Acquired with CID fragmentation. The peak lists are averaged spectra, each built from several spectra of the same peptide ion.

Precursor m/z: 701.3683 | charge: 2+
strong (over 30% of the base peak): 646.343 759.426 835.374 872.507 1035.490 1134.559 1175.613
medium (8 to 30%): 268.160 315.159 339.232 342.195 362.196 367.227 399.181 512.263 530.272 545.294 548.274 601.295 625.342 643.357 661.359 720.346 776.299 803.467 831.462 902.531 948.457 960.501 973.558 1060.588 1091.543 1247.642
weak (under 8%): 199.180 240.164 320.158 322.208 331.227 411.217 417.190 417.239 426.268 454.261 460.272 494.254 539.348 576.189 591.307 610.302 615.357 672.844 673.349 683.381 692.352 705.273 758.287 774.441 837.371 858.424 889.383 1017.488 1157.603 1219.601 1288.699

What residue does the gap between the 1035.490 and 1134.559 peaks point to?
The residue matching the gap of 99.069 is valine (V), residue mass 99.068.

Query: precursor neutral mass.
From (m/z − 1.00728) × 2 we get 1400.722 Da.

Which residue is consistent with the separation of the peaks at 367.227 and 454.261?
The spacing comes out at 87.034. That corresponds to serine (S), residue mass 87.032.

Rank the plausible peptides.
GPLVSIDEMEAIK - 0.99

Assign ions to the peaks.
240.16 = a(3), 268.16 = b(3), 331.23 = y(3), 339.23 = a(4), 367.23 = b(4), 426.27 = a(5), 454.26 = b(5), 460.27 = y(4), 591.31 = y(5), 625.34 = internal PLVSID, 672.84 = y(12) 2+, 673.35 = y(12) 2+ iso1, 692.35 = precursor-H2O 2+, 720.35 = y(6), 835.37 = y(7), 948.46 = y(8), 1017.49 = y(9)-H2O, 1035.49 = y(9), 1134.56 = y(10), 1247.64 = y(11)

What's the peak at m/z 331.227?
That's y(3) at m/z 331.227, in other words the last 3 residues (AIK), charge 1+.

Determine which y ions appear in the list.
y3, y4, y5, y6, y7, y8, y9, y10, y11 and y12.

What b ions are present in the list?
b3, b4 and b5.